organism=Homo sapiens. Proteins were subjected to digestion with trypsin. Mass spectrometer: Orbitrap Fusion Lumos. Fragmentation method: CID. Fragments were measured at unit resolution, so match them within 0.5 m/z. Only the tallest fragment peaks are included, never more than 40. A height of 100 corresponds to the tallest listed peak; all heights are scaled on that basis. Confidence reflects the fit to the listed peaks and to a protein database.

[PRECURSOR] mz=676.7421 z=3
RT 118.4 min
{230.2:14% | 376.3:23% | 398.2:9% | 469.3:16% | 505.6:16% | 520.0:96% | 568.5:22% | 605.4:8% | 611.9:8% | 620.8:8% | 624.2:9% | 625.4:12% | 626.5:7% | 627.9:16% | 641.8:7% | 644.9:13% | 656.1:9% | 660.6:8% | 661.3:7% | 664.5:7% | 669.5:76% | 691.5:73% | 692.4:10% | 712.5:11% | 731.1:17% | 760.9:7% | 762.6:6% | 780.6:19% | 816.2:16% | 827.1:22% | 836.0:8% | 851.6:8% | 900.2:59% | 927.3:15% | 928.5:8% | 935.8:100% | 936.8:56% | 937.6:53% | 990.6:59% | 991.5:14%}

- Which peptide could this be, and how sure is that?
  (tmt)-PAAVLK(tmt)PSDWEK(tmt)
Confidence: 99%
Other possibilities: n/a

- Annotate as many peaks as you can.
  376.3 (y1), 691.5 (y3), 990.6 (y6), 731.1 (y8++), 780.6 (y9++), 816.2 (y10++), 851.6 (y11++), 398.2 (b2), 469.3 (b3), 520.0 (b6++), 611.9 (b8++), 669.5 (b9++), 762.6 (b10++), 827.1 (b11++), 660.6 (b9-H2O++), 568.5 (b7++ or b4), 692.4 (y3 isotope), 991.5 (y6 isotope)